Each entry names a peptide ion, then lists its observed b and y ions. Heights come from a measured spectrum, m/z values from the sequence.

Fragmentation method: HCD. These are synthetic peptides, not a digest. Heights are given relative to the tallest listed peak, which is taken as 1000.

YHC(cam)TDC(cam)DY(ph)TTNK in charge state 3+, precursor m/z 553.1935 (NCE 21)
261.156 = 120 <y2+>
301.130 = 140 <b2+>
339.121 = 600 <b5++>
362.203 = 330 <y3+>
411.157 = 380 <y6++>
419.136 = 480 <b6++>
463.251 = 1000 <y4+>
476.650 = 620 <b7++>
491.173 = 1000 <y7++>
598.165 = 410 <b8++>
677.235 = 810 <b5+>
679.225 = 180 <y10++>
706.281 = 990 <y5+>
821.308 = 950 <y6+>
837.265 = 170 <b6+>
952.292 = 190 <b7+>
981.338 = 120 <y7+>

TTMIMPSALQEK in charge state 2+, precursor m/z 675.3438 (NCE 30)
147.113 = 20 <y1+>
203.103 = 120 <b2+>
334.143 = 240 <b3+>
386.714 = 50 <y7++>
404.214 = 50 <y3+>
447.227 = 170 <b4+>
452.234 = 50 <y8++>
517.298 = 60 <y4+>
588.335 = 30 <y5+>
675.367 = 730 <y6+>
772.420 = 1000 <y7+>
903.460 = 530 <y8+>
1016.544 = 250 <y9+>
1074.532 = 60 <b10+>
1147.585 = 170 <y10+>

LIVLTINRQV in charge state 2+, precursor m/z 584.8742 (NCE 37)
118.086 = 10 <y1+>
227.175 = 1000 <b2+>
246.145 = 30 <y2+>
326.244 = 230 <b3+>
402.246 = 50 <y3+>
439.328 = 10 <b4+>
516.289 = 210 <y4+>
629.373 = 280 <y5+>
730.421 = 800 <y6+>
843.505 = 740 <y7+>
942.573 = 760 <y8+>
1055.657 = 40 <y9+>

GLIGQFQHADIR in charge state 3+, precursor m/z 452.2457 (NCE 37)
171.113 = 120 <b2+>
175.119 = 150 <y1+>
288.203 = 1000 <y2+>
306.167 = 50 <y5++>
403.230 = 40 <y3+>
443.730 = 30 <y7++>
474.267 = 110 <y4+>
536.270 = 30 <y9++>
611.326 = 280 <y5+>
739.385 = 140 <y6+>
886.453 = 180 <y7+>
1071.533 = 20 <y9+>

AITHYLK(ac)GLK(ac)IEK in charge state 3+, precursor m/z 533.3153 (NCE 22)
147.113 = 30 <y1+>
185.128 = 90 <b2+>
276.155 = 30 <y2+>
336.718 = 20 <y5++>
365.229 = 30 <y6++>
389.239 = 40 <y3+>
435.248 = 180 <b7++>
450.282 = 100 <y7++>
463.758 = 70 <b8++>
520.300 = 30 <b9++>
559.345 = 100 <y4+>
586.298 = 30 <b5+>
605.353 = 70 <b10++>
656.885 = 20 <y10++>
661.895 = 10 <b11++>
672.429 = 50 <y5+>
699.382 = 90 <b6+>
707.409 = 1000 <y11++>
726.417 = 30 <b12++>
729.451 = 380 <y6+>
763.951 = 70 <y12++>
869.488 = 30 <b7+>
899.556 = 50 <y7+>
926.509 = 50 <b8+>
1039.594 = 20 <b9+>
1175.703 = 20 <y9+>

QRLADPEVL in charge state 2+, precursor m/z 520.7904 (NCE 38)
132.102 = 120 <y1+>
231.170 = 100 <y2+>
285.167 = 30 <b2+>
292.661 = 30 <b5++>
341.188 = 30 <b6++>
398.251 = 20 <b3+>
405.709 = 10 <b7++>
469.288 = 40 <b4+>
584.315 = 1000 <b5+>
681.368 = 70 <b6+>
810.410 = 590 <b7+>
909.479 = 20 <b8+>

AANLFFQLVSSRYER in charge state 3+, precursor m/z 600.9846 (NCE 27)
143.081 = 120 <b2+>
175.119 = 20 <y1+>
257.124 = 270 <b3+>
370.208 = 90 <b4+>
399.199 = 40 <y6++>
448.733 = 30 <y7++>
505.275 = 40 <y8++>
517.277 = 20 <b5+>
569.304 = 130 <y9++>
642.838 = 670 <y10++>
716.373 = 1000 <y11++>
772.915 = 250 <y12++>
829.936 = 330 <y13++>
865.455 = 30 <y14++>

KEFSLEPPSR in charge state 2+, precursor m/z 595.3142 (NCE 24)
175.119 = 80 <y1+>
258.145 = 110 <b2+>
405.213 = 130 <b3+>
456.257 = 1000 <y4+>
492.245 = 30 <b4+>
585.299 = 320 <y5+>
605.329 = 170 <b5+>
698.383 = 150 <y6+>
734.372 = 570 <b6+>
785.415 = 260 <y7+>
831.425 = 20 <b7+>
932.484 = 800 <y8+>
1015.509 = 20 <b9+>
1061.526 = 660 <y9+>